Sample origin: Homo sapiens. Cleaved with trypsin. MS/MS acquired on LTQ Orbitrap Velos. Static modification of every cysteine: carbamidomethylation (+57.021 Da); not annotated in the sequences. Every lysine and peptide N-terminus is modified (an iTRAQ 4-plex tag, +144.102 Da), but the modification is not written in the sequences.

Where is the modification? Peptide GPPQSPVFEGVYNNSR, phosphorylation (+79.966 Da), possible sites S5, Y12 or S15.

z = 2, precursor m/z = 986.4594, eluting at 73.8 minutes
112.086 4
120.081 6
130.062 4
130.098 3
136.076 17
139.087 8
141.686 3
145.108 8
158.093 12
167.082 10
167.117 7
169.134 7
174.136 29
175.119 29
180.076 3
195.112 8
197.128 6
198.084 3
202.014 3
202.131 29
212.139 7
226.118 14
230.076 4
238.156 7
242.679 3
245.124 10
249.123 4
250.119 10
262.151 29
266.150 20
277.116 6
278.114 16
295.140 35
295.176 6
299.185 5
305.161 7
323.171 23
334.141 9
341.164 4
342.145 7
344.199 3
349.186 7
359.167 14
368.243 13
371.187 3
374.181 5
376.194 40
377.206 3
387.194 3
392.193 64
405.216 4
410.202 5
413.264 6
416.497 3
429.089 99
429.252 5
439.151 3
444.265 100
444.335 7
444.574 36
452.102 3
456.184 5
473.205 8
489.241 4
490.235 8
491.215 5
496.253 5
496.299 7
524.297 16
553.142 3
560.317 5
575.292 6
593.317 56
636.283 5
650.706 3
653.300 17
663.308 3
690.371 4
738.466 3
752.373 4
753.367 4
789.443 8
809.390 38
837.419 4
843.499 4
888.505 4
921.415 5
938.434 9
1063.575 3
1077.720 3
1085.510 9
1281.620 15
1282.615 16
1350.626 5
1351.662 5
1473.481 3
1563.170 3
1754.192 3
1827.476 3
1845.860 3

On the basis of y5 at 653.300, y7 at 809.390 and y11 at 1281.620, the site that fits is S5, not Y12. Fits S5, not S15: y2 at 262.151, y3 at 376.194 and y7 at 809.390. The position is S5, as in GPPQS[+79.9663]PVFEGVYNNSR.

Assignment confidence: 0.99
Interpreted peaks:
593.317 → b5-98
376.194 → y3
809.390 → y7
262.151 → y2
175.119 → y1
202.131 → b1
174.136 → a1
323.171 → int(PPQ)
653.300 → y5
136.076 → immonium Y
1282.615 → y11 isotope
524.297 → b4
1281.620 → y11
359.167 → y3-17
368.243 → a3
158.093 → y1-17
245.124 → y2-17
1085.510 → y9
334.141 → int(FEG)
938.434 → y8
473.205 → y4-17
145.108 → intact tag
789.443 → b7-98
490.235 → y4
496.299 → a4
120.081 → immonium F
299.185 → b2
921.415 → y8-17
112.086 → immonium R-17
752.373 → y6
753.367 → y6 isotope
690.371 → b6-98
344.199 → int(PVF)